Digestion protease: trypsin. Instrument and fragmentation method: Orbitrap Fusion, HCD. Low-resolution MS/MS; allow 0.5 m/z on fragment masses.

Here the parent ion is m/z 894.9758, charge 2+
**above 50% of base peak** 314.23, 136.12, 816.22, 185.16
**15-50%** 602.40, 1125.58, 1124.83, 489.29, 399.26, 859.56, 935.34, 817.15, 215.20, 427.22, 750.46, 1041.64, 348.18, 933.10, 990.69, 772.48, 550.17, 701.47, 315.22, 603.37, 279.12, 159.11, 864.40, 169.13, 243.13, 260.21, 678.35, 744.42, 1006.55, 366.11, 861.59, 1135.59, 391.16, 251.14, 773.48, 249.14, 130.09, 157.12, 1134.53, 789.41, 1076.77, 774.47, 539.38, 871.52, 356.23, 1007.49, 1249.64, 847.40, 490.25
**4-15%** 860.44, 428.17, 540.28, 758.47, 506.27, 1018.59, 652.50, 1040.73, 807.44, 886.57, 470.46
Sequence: LAEILDQM(+15.99)SAVLNDLK [99%]
Matched intensity: 36%; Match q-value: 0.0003; Stretches of unproven order: L1-A2, N13-D14, L15-K16
Peaks accounted for: 314.23: b3+; 185.16: b2+; 602.40: y5+; 489.29: y4+; 399.26: a4+; 859.56: y8+; 427.22: b4+; 772.48: y7+; 701.47: y6+; 603.37: y5+ 13C; 260.21: y2+; 1006.55: y9+; 130.09: y1-NH3+; 157.12: a2+; 1134.53: y10+; 1007.49: y9+ 13C; 1249.64: y11+; 490.25: y4+ 13C; 860.44: y8+ 13C